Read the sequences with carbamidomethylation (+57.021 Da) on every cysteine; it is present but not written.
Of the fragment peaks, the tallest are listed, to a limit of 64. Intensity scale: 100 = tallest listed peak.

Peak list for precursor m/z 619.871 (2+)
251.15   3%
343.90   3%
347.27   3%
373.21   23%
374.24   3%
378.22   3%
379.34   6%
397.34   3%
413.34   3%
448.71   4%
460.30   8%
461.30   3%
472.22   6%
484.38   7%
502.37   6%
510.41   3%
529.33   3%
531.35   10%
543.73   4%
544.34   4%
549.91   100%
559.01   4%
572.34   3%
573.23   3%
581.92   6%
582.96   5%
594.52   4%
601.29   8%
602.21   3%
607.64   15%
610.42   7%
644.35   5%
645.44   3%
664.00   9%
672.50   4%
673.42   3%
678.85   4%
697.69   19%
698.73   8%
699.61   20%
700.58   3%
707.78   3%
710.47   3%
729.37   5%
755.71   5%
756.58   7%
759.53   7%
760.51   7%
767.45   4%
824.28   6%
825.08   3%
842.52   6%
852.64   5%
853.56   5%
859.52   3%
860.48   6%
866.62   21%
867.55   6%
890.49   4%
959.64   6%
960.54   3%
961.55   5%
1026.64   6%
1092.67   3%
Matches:
1. VIAIIAEGVPEK (confident)
Modifications: none
Bonds covered: 7 of 11
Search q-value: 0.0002
From protein: ATP citrate synthase (CHLRE_02g088600v5, A0A2K3E135)
Location: 106-117
Species: Chlamydomonas reinhardtii
Observed mass: 1237.727 Da
Order taken from the database: V1-I2, A3-I4, A6-E7, P10-E11
Labelled peaks: 373.21 = y3, 472.22 = y4, 529.33 = y5, 729.37 = y7, 842.52 = y8, 1026.64 = y10, 397.34 = b4, 510.41 = b5, 710.47 = b7, 767.45 = b8, 866.62 = b9, 1092.67 = b11, 379.34 = b4-H2O, 374.24 = y3 13C, 867.55 = b9 13C

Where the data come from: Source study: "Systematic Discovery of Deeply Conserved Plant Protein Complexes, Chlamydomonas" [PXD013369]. The material is from Chlamydomonas reinhardtii. Experimental condition: run type: fraction series; strain: UTEX 2337 (cell wall-less); material: whole cells; extract: nuclear extract (CelLytic PN kit); method: size exclusion fractionation (BioSep-SEC-s4000), Orbitrap Fusion; fraction: 27. The peptides come from proteins digested with trypsin. The fragment scans are low resolution (about ±0.5 m/z).